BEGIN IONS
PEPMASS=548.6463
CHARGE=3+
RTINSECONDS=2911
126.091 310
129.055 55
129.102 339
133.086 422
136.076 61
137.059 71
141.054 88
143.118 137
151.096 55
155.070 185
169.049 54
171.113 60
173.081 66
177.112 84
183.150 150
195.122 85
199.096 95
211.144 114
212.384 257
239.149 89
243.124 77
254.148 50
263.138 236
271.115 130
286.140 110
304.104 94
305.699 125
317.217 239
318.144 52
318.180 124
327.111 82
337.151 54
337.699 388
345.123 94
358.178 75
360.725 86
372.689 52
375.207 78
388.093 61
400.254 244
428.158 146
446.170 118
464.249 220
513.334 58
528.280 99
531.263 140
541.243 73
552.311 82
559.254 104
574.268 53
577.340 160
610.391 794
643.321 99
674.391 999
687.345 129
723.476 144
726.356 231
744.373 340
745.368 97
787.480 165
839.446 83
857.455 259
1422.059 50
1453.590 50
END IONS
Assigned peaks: 317.22 -> y2 +K[+42.0106]K | 464.25 -> y3 +M[+15.9949] | 577.34 -> y4 +L | 674.39 -> y5 +P | 337.70 -> y5²⁺ | 787.48 -> y6 +I | 171.11 -> b2 +GL | 643.32 -> b6 | 744.37 -> b7 +T | 372.69 -> b7²⁺ | 857.46 -> b8 +I | 129.10 -> y1-H2O | 400.25 -> y3-CH4SO | 610.39 -> y5-CH4SO | 305.70 -> y5-CH4SO²⁺ | 723.48 -> y6-CH4SO | 726.36 -> b7-H2O | 839.45 -> b8-H2O | 143.12 -> a2 | 327.11 -> int. PSC[+57.0215]-H2O | 345.12 -> int. PSC[+57.0215] | 358.18 -> int. PLM[+15.9949] | 446.17 -> int. PSC[+57.0215]T | 559.25 -> int. PSC[+57.0215]TI | 126.09 -> Imm-K(ac)-NH3
Hits:
* GLKPSC[+57.0215]TIIPLM[+15.9949]K[+42.0106]K (highly likely, 95%)
PTMs: carbamidomethylation on C6, oxidation on M12 and acetylation on K13; Chemical formula: C73H130N18O20S2; Precursor mass error: +1.2 ppm; Bond coverage: 8 of 13; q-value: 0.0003; Protein: Fatty acid synthase (FASN, P49327); Residues: 774-787

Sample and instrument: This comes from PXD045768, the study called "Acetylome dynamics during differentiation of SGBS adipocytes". organism=Homo sapiens. Sample details: strain: SGBS; material: differentiating adipocytes (cells); treatment: adipogenic differentiation; extract: acetyl-lysine immunoaffinity enriched peptides. Peptides were produced with trypsin as the protease. Instrument: Q Exactive HF.